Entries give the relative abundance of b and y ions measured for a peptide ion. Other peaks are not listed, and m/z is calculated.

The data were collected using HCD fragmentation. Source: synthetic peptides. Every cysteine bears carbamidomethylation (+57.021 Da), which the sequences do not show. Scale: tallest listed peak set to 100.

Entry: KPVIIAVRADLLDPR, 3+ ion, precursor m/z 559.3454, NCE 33
175.119: 6.45 y1; 226.155: 2.92 b2; 272.172: 100.00 y2; 325.223: 3.14 b3; 438.307: 3.69 b4
439.303: 1.14 b8^2; 532.335: 1.80 b10^2; 551.392: 1.35 b5; 588.877: 1.27 b11^2; 613.367: 0.47 y5
619.864: 0.59 y11^2; 622.429: 0.57 b6; 645.419: 1.00 b12^2; 676.406: 1.43 y12^2; 702.932: 18.43 b13^2
721.497: 0.21 b7; 728.394: 0.16 y6; 774.467: 3.37 y14^2; 799.431: 0.27 y7; 1063.662: 0.20 b10
1176.746: 0.24 b11

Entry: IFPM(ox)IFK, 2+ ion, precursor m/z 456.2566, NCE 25
147.113: 0.85 y1; 261.160: 17.90 b2; 294.181: 4.25 y2; 326.180: 21.24 y5^2; 399.715: 4.77 y6^2
407.265: 2.73 y3; 505.248: 3.64 b4; 554.301: 1.56 y4; 618.332: 0.09 b5; 651.353: 100.00 y5
765.400: 0.10 b6; 798.422: 8.26 y6

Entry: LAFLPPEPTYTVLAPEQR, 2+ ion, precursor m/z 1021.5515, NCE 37
175.119: 21.08 y1; 185.128: 94.38 b2; 303.178: 52.64 y2; 332.197: 91.26 b3; 432.220: 1.60 y3
445.281: 2.15 b4; 529.273: 62.30 y4; 600.310: 45.34 y5; 637.841: 9.50 y11^2; 702.362: 1.74 y12^2
713.394: 45.78 y6; 750.888: 2.83 y13^2; 799.415: 94.97 y14^2; 812.462: 24.17 y7; 913.510: 37.74 y8
1076.573: 20.10 y9; 1177.621: 11.12 y10; 1230.641: 5.75 b11; 1274.674: 100.00 y11; 1403.717: 15.91 y12
1500.769: 42.92 y13; 1597.822: 87.35 y14; 1710.906: 1.19 y15

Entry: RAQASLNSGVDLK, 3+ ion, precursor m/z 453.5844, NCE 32
147.113: 35.57 y1; 178.606: 6.65 b3^2; 214.124: 4.57 b4^2; 228.146: 9.67 b2; 257.640: 9.31 b5^2
260.197: 53.32 y2; 356.204: 37.06 b3; 375.224: 26.44 y3; 414.720: 3.87 b8^2; 427.241: 49.49 b4
474.292: 8.36 y4; 514.273: 100.00 b5; 531.314: 29.66 y5; 618.346: 40.41 y6; 627.357: 35.99 b6
732.389: 42.46 y7; 741.400: 12.82 b7; 828.432: 7.75 b8; 845.473: 4.67 y8; 885.454: 1.44 b9
932.505: 1.39 y9